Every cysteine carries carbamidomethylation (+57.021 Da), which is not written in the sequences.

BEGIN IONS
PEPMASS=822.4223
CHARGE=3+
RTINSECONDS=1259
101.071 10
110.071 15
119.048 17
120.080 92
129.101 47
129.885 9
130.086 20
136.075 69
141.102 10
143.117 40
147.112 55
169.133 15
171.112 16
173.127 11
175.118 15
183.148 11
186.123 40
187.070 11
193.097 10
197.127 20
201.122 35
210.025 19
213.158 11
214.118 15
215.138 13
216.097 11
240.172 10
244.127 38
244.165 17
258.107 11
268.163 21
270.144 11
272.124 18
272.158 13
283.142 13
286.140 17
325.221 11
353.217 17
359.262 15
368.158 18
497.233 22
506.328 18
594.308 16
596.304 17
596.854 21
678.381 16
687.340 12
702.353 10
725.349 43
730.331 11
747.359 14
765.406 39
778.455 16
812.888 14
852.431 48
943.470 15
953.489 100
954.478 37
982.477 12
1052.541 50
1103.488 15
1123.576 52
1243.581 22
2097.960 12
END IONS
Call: VGTIS(fo)FNPVADNVAVTSSGDFLVK
Conf.: 15%
Not ruled out: VGT(fo)ISFNPVADNVAVTSSGDFLVK - 10%; (fo)-VGTISFNPVADNVAVTSSGDFLVK - 5%
These differ only in where the modification sits.
Explained peaks under the best match: [(147.112, "y1"), (359.262, "y3"), (506.328, "y4"), (678.381, "y6"), (765.406, "y7"), (852.431, "y8"), (953.489, "y9"), (1052.541, "y10"), (1123.576, "y11"), (747.359, "b7"), (943.470, "b9"), (1243.581, "b12"), (130.086, "y1-NH3"), (353.217, "b4-H2O"), (730.331, "b7-NH3"), (129.101, "a2"), (268.163, "int PVA"), (272.158, "int GTI"), (497.233, "int PVADN"), (120.080, "Imm-F")]

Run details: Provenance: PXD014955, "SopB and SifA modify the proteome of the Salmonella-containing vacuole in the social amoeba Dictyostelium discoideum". The study's record names Dictyostelium discoideum and Salmonella enterica subsp. enterica serovar Typhimurium str. 14028S. The study asks how the Salmonella Typhimurium effectors SopB and SifA remodel the Salmonella-containing vacuole in the amoeba Dictyostelium discoideum. Fractions enriched in the vacuoles were isolated from amoebae infected with wild-type, sopB or sifA bacteria and analysed by gel-fractionated shotgun proteomics. The sample: fraction: gel slice 5. The sample was digested using trypsin. How were the spectra acquired? On Q Exactive, using HCD.